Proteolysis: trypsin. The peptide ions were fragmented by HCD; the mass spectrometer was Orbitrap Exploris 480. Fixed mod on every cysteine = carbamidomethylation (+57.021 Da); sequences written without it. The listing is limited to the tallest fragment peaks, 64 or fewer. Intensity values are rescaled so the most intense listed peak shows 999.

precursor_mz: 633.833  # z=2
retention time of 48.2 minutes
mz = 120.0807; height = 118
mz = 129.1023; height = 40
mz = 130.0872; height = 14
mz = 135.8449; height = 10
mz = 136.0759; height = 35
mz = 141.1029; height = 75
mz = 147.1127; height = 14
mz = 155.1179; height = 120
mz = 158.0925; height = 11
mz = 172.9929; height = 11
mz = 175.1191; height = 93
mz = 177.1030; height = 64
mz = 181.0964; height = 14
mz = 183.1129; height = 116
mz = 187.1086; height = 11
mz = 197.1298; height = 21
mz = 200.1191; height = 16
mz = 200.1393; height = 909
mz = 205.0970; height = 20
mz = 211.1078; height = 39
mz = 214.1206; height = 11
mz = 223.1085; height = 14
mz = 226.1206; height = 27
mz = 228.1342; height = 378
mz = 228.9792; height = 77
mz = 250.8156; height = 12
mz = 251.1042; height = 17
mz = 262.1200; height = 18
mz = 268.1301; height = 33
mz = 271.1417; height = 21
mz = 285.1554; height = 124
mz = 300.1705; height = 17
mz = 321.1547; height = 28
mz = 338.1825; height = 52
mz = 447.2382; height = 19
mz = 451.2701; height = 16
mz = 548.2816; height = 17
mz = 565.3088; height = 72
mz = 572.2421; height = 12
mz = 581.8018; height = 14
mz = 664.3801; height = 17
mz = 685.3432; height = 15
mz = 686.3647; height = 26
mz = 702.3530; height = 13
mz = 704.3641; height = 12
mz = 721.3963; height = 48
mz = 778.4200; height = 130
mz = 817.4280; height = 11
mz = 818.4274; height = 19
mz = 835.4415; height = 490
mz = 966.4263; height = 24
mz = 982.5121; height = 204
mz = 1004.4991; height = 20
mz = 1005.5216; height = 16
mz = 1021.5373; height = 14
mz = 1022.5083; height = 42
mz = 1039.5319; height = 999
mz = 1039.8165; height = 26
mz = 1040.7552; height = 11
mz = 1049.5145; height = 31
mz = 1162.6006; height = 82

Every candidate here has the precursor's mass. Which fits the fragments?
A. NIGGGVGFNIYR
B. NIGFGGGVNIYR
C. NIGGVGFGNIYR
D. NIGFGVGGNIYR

B: NIGFGGGVNIYR.

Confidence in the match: 99%
Matched peaks:
- imm. F, 120.0807
- imm. Y, 136.0759
- y1-NH3, 158.0925
- y1, 175.1191
- int. GF-CO, 177.1030
- a2, 200.1393
- int. GF, 205.0970
- b2-NH3, 211.1078
- int. VN, 214.1206
- b2, 228.1342
- int. GFG, 262.1200
- b3-NH3, 268.1301
- int. GVN, 271.1417
- b3, 285.1554
- y2-NH3, 321.1547
- y2, 338.1825
- y3, 451.2701
- y4-NH3, 548.2816
- y4, 565.3088
- y5, 664.3801
- b8, 702.3530
- y6, 721.3963
- y7, 778.4200
- y8, 835.4415
- y9, 982.5121
- y10-NH3, 1022.5083
- y10, 1039.5319